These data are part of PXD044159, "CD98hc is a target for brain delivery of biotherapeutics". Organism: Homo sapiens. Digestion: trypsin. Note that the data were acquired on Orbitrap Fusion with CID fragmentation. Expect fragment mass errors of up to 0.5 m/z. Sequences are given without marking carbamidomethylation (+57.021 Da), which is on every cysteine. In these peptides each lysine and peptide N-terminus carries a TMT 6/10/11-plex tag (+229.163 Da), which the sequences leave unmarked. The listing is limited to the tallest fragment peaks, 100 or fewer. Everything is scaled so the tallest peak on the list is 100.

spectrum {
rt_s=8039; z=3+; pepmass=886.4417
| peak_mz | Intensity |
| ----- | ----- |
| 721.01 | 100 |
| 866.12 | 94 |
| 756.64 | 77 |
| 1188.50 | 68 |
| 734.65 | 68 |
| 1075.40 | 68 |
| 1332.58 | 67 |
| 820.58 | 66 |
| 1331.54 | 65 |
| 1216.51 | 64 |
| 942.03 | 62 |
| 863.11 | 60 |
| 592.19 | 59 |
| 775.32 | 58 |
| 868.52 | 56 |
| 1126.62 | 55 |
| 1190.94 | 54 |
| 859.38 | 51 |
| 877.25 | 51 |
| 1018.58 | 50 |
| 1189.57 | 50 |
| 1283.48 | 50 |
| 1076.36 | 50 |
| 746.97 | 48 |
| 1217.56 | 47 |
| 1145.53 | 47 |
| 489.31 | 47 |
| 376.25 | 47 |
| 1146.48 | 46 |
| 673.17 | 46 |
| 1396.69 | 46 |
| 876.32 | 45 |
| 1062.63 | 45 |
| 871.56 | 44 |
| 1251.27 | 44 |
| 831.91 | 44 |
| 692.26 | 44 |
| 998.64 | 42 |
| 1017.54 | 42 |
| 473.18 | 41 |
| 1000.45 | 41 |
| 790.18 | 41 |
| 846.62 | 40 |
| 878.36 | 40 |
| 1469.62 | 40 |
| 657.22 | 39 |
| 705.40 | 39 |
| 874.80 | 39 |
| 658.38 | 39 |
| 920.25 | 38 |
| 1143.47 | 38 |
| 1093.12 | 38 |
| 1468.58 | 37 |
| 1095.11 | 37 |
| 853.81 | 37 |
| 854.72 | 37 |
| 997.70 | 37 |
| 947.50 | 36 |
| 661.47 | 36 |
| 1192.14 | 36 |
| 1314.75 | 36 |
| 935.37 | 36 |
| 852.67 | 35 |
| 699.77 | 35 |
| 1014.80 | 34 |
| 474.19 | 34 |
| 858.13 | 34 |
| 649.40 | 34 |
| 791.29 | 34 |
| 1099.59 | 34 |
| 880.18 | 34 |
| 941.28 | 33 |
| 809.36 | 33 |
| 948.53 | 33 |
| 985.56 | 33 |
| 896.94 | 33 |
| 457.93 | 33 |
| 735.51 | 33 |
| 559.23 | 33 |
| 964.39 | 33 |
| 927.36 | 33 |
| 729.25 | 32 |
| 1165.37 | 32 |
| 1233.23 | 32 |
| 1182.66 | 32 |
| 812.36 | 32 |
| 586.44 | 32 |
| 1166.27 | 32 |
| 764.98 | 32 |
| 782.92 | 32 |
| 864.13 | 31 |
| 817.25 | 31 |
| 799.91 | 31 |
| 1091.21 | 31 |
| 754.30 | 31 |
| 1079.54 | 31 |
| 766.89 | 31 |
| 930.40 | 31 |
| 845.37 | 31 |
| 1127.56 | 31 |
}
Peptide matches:
#1 ELSSTEAQ(+0.98)LHDAQELLQEETR: 0.50
#2 ELSSTEAQLHDAQELLQEETR via the M+1 peak: 0.35
#3 ELSSTEAQLHDAQ(+0.98)ELLQEETR: 0.10
Protein: Myosin-14 (MYH14, Q7Z406)
Taxon: Homo sapiens
Annotation, taking the likeliest candidate: 559.23 [b3+] | 775.32 [y6+] | 876.32 [b6+] | 942.03 [b15++] | 998.64 [b16++] | 1017.54 [y8+] | 1062.63 [b17++] | 1145.53 [y9+] | 1216.51 [y10+] | 1217.56 [y10+ iso1] | 1331.54 [y11+] | 1332.58 [y11+ iso1] | 1468.58 [y12+] | 1469.62 [y12+ iso1]